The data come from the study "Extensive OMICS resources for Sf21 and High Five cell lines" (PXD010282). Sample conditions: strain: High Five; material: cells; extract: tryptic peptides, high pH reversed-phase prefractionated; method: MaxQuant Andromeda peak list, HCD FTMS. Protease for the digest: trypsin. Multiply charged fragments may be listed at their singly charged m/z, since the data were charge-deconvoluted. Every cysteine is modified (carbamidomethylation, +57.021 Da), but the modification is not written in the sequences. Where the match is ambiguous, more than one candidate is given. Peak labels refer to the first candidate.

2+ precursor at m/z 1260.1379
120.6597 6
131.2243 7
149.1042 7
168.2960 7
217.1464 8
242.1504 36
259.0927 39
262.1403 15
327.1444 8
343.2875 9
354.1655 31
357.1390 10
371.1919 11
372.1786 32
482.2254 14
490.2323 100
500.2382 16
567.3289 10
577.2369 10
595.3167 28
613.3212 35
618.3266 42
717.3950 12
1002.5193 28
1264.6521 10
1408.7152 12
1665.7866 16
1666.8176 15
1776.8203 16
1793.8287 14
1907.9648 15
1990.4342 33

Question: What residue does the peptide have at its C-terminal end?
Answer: Residue: lysine (K).

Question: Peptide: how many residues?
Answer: Residues: 22.

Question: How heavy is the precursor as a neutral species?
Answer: 2518.261 Da, i.e. (m/z − 1.00728) × 2.

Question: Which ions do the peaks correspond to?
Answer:
y4: 490.2323
y5: 618.3266
b2: 259.0927
int LQ: 242.1504
b5: 613.3212
b3: 372.1786
b3-H2O: 354.1655
y9: 1002.5193
b5-H2O: 595.3167
y16-NH3: 1776.8203
y15: 1665.7866
b4: 500.2382
y2: 262.1403
b4-H2O: 482.2254
y6: 717.3950
y13: 1408.7152
int ELQ: 371.1919
y11: 1264.6521

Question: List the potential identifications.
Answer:
- EELQLLQEQGSYVGEVVKPMDK	0.99

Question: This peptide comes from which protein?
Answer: 26S proteasome regulatory subunit 8 (SFRICE_024329, A0A2H1WC68, Spodoptera frugiperda), residues 57 to 78; the same sequence is also encoded elsewhere (other genes: 1).